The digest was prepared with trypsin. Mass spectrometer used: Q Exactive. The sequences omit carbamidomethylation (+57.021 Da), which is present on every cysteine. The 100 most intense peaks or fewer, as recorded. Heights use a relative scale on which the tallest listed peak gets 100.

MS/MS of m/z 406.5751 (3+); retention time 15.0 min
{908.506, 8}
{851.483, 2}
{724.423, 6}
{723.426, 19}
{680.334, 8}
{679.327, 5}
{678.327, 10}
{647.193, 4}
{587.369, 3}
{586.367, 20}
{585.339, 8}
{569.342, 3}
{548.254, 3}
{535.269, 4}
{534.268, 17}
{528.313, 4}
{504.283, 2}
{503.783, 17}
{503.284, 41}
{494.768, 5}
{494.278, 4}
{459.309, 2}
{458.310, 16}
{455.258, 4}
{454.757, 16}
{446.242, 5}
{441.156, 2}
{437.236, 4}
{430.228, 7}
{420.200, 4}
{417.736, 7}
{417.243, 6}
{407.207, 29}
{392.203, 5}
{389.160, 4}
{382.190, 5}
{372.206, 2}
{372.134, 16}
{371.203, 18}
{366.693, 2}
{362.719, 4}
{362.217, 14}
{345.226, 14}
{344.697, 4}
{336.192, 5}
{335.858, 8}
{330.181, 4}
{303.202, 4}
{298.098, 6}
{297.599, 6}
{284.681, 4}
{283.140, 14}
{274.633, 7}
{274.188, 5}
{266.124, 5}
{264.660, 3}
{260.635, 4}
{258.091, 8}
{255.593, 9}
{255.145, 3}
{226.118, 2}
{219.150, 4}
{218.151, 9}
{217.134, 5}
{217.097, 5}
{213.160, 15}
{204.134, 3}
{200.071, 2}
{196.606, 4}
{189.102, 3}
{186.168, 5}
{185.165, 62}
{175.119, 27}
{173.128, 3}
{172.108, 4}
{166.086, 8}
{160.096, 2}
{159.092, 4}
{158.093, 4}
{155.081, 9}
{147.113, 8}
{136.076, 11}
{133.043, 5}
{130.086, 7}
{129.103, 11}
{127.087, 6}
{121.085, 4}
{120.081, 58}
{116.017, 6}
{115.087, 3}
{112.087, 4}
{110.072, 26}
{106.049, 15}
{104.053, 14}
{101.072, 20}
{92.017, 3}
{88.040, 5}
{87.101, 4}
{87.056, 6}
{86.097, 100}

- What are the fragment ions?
  imm. L/I at 86.097 | imm. L/I+i at 87.101 | imm. Q at 101.072 | imm. H at 110.072 | imm. R-NH3 at 112.087 | internal PG-CO at 127.087 | internal PG at 155.081 | y1-NH3 at 158.093 | y1 at 175.119 | a2 at 185.165 | a2+i at 186.168 | b2 at 213.160 | internal QH at 266.124 | y2 at 274.188 | internal PGQ at 283.140 | y9³⁺ at 335.858 | y9³⁺+i at 336.192 | y3 at 345.226 | y6²⁺ at 362.217 | y6²⁺+i at 362.719 | y7-NH3²⁺ at 417.736 | internal PGQH at 420.200 | y8-NH3²⁺ at 446.242 | y8²⁺ at 454.757 | y8²⁺+i at 455.258 | y4 at 458.310 | y4+i at 459.309 | y9-NH3²⁺ at 494.768 | y9²⁺ at 503.284 | y9²⁺+i at 503.783 | y9²⁺+2i at 504.283 | internal PGQHQ at 548.254 | y5-NH3 at 569.342 | y5 at 586.367 | y5+i at 587.369 | y6 at 723.426 | y6+i at 724.423 | y7 at 851.483 | y8 at 908.506

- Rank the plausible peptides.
  IVPGQHQLAVR
Assignment confidence: confident
Looks chimeric with: RVDYVGPQVGK (3+), giving y1 at 147.113 | y2 at 204.134 | y3 at 303.202 | b3 at 371.203 | y5 at 528.313 | b4 at 534.268 | y6 at 585.339